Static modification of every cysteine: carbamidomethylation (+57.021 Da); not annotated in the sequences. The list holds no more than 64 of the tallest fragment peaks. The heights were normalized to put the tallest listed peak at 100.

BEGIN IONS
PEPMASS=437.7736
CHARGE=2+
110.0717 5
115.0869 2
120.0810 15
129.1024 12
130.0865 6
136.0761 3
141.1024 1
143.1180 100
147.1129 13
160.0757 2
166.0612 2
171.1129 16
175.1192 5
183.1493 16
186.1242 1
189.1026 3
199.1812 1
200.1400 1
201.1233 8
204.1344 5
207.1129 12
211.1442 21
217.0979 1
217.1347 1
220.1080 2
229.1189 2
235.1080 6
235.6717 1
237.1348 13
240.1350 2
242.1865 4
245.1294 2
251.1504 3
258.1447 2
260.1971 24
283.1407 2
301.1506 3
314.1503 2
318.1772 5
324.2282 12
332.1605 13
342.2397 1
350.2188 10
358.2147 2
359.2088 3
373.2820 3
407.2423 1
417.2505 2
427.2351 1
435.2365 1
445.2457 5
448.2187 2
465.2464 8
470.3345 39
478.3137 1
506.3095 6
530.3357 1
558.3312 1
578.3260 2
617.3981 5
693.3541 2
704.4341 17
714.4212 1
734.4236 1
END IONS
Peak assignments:
120.0810  imm F
129.1024  y1-H2O
130.0865  y1-NH3
143.1180  a2
147.1129  y1
171.1129  b2
183.1493  PI-CO internal
201.1233  LS internal
207.1129  SF-CO internal
211.1442  PI internal
217.0979  SF-H2O internal
217.1347  FP-CO internal
235.1080  SF internal
235.6717  y4^2+
240.1350  b3-H2O
242.1865  y2-H2O
245.1294  FP internal
258.1447  b3
260.1971  y2
314.1503  SFP-H2O internal
324.2282  PIL internal
332.1605  SFP internal
358.2147  FPI internal
373.2820  y3
445.2457  LSFP internal
470.3345  y4
617.3981  y5
704.4341  y6
Leading candidate: GLSFPILK
Confidence: 0.90
Alternatives: GLSFPIIK (prob. 0.10)
Precursor mass error: +0.3 ppm; Bond coverage: 6 of 7; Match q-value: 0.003; Neutral mass: 873.533 Da

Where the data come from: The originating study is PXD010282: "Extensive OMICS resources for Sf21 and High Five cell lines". Species listed for the study: Spodoptera frugiperda and Trichoplusia ni. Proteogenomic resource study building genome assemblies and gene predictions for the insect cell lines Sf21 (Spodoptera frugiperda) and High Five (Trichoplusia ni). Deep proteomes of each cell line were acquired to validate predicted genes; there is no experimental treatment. The sample: strain: Sf21; material: cells; extract: tryptic peptides, high pH reversed-phase prefractionated; method: MaxQuant Andromeda peak list, HCD FTMS. enzyme=trypsin. Charge deconvolution was applied to those fragments whose charge was readable.